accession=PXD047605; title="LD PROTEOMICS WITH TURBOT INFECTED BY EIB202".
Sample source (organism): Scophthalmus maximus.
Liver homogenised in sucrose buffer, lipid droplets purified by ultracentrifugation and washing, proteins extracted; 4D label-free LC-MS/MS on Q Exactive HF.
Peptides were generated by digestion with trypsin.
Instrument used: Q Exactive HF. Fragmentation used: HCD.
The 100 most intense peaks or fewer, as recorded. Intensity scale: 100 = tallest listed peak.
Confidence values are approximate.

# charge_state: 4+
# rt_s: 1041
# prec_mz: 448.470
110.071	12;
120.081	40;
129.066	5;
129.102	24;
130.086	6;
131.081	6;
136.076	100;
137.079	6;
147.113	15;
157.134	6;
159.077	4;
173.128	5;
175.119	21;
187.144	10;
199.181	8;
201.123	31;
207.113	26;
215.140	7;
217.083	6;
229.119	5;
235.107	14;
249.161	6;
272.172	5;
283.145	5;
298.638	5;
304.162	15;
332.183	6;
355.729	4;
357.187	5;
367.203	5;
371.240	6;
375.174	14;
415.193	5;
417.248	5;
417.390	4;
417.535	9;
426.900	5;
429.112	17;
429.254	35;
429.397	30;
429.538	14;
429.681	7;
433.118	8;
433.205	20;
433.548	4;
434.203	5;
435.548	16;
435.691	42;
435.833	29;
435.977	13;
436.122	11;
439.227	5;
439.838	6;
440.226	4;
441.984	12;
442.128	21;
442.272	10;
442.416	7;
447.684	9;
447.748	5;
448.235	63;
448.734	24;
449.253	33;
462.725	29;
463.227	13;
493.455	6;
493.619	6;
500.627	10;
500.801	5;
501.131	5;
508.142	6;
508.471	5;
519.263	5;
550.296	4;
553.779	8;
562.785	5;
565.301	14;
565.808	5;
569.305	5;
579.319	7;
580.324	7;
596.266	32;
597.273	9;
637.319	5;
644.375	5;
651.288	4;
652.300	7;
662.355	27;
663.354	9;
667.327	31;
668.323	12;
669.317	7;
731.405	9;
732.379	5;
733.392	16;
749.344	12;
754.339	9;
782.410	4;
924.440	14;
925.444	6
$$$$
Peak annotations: 110.071 immonium H, 136.076 immonium Y, 137.079 immonium Y 13C, 175.119 y1, 298.638 y4²⁺, 304.162 y2, 415.193 y3-H2O, 433.205 y3, 462.725 b8²⁺, 463.227 b8²⁺ 13C, 519.263 b9²⁺, 553.779 b10-H2O²⁺, 562.785 b10²⁺, 579.319 b5, 596.266 y4, 597.273 y4 13C, 754.339 y6, 924.440 b8, 925.444 b8 13C
Match: KHEAIETDISAYEER - 0.99
Mods: none
Calculated monoisotopic mass: 1789.8483 Da
Bonds covered: 8 of 14
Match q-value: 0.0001
Order taken from the database: K1-I5, E6-D8